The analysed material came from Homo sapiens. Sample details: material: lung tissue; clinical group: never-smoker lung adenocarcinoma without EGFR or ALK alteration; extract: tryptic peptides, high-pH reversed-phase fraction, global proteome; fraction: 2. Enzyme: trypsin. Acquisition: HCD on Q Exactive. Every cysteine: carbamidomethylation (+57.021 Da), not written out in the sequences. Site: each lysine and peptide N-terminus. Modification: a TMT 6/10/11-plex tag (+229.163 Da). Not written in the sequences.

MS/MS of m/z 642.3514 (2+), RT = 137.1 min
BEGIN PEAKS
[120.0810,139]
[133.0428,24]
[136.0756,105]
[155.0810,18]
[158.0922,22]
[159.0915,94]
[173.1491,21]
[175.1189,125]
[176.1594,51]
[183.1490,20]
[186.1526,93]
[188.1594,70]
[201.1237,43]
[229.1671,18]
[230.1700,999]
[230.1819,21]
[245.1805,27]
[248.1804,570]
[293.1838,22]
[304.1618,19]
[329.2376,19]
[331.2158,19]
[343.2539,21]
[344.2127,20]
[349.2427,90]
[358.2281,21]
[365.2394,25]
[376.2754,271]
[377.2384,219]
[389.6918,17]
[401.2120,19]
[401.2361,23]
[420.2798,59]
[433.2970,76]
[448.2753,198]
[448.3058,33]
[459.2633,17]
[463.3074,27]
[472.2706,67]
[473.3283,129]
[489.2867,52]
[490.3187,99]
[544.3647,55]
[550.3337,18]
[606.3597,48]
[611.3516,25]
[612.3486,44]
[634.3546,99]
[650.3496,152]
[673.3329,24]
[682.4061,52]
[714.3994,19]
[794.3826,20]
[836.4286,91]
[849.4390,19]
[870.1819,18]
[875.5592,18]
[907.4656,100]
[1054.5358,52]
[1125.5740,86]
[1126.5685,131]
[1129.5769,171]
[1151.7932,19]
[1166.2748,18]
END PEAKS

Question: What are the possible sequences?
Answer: {"FAWCGGK": "99%"}

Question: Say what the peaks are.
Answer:
y1+	376.28
y2+	433.30
y3+	490.32
y4+	650.35
y5+	836.43
y6+	907.47
b1+	377.24
b2+	448.28
b3+	634.35
b4+	794.38
a1+	349.24
a2+	420.28
a3+	606.36
imm. F	120.08
imm. C(cam)	133.04
imm. W	159.09
whole tag	230.17

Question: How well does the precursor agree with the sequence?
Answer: Theory gives m/z 642.3522; the error is then -1.2 ppm.

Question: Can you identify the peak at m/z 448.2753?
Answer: At m/z 448.2753 the ion is b2+, which denotes the first 2 residues (FA), charge 1+.

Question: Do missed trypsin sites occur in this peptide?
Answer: Zero missed sites.